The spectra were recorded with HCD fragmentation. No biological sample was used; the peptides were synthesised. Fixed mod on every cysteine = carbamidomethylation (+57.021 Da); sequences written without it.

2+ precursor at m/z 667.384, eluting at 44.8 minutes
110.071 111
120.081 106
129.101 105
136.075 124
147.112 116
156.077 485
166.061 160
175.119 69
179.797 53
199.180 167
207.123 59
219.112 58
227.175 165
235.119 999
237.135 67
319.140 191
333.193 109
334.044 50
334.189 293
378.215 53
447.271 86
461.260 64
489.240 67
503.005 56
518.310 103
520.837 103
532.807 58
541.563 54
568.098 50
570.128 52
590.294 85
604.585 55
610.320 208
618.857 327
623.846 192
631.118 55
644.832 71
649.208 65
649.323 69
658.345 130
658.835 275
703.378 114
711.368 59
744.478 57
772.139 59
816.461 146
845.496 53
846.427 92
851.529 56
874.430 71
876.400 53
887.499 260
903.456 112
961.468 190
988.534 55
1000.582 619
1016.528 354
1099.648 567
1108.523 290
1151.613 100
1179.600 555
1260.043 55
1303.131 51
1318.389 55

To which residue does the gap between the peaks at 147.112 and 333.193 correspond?
The gap equals 186.081 and corresponds to tryptophan (W), which has a residue mass of 186.079.

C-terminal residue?
K (lysine).

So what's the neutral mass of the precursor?
Subtract 1.00728 from the m/z and multiply the result by 2: 1332.753 Da.

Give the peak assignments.
| m/z | ion |
|---|---|
| 147.11 | y1 |
| 333.19 | y2 |
| 590.29 | y4 |
| 703.38 | y5 |
| 816.46 | y6 |
| 887.50 | y7 |
| 1000.58 | y8 |
| 1099.65 | y9 |
| 618.86 | y10^2 |
| 235.12 | b2 |
| 334.19 | b3 |
| 447.27 | b4 |
| 518.31 | b5 |
| 744.48 | b7 |
| 129.10 | y1-H2O |
| 207.12 | a2 |
| 199.18 | LL-CO internal |
| 227.18 | LL internal |
| 237.14 | HV internal |
| 110.07 | Imm-H |

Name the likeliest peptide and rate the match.
PHVIALLEQWK
How sure: confident
Competing matches: none close

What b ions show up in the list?
b2, b3, b4, b5 and b7.

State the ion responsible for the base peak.
m/z 235.119 = b2; the first 2 residues (PH), charge 1+.